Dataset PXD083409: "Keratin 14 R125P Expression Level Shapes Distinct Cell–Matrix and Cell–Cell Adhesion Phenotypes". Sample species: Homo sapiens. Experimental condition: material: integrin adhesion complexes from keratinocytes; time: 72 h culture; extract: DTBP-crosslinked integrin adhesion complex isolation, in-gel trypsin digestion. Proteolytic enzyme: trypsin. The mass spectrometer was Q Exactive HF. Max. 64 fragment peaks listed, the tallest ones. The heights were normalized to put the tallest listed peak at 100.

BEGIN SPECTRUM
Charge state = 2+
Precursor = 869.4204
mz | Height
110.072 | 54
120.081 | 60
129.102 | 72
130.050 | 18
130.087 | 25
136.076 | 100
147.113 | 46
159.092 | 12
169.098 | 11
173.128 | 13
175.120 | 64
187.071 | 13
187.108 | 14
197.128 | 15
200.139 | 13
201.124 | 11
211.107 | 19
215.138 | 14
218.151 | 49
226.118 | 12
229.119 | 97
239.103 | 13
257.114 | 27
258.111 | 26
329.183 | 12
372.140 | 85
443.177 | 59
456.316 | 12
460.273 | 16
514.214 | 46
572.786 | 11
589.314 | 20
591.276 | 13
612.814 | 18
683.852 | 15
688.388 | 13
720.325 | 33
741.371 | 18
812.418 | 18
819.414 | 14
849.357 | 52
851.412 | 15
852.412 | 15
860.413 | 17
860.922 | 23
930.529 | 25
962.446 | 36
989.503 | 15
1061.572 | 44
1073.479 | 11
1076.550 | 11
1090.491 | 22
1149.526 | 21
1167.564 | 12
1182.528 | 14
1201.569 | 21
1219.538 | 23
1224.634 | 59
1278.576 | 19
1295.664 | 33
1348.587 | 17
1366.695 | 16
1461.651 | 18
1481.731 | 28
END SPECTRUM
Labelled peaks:
- y1+ +K, 147.11
- y2+ +A, 218.15
- y4+ +LE, 460.27
- y5+ +E, 589.31
- y6+ +V, 688.39
- y8+ +NK, 930.53
- y9+ +M, 1061.57
- y10+ +Y, 1224.63
- y10++, 612.81
- y11+ +A, 1295.66
- y12+ +A, 1366.70
- y12++, 683.85
- y13+ +D, 1481.73
- y13++, 741.37
- b2+ +(ac)-DV, 257.11
- b3+ +D, 372.14
- b4+ +A, 443.18
- b5+ +A, 514.21
- b10+, 1149.53
- b11+ +E, 1278.58
- y1-H2O+, 129.10
- y1-NH3+, 130.09
- y2-H2O+, 200.14
- y2-NH3+, 201.12
- y3-H2O+, 329.18
- b2-H2O+, 239.10
- a1+, 130.05
- a2+, 229.12
- parent-H2O++, 860.41
- parent-NH3++, 860.92
- int DA, 187.07
- int DAA, 258.11
- imm. Y, 136.08
Possible peptides:
1. (ac)-DVDAAYMNKVELEAK: 90%
Mods: acetylation on the N-terminus | Precursor error: -1.6 ppm | Intensity explained: 62% | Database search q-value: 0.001 | Order not fixed by the main ion series: D1-V2, N8-K9, L12-E13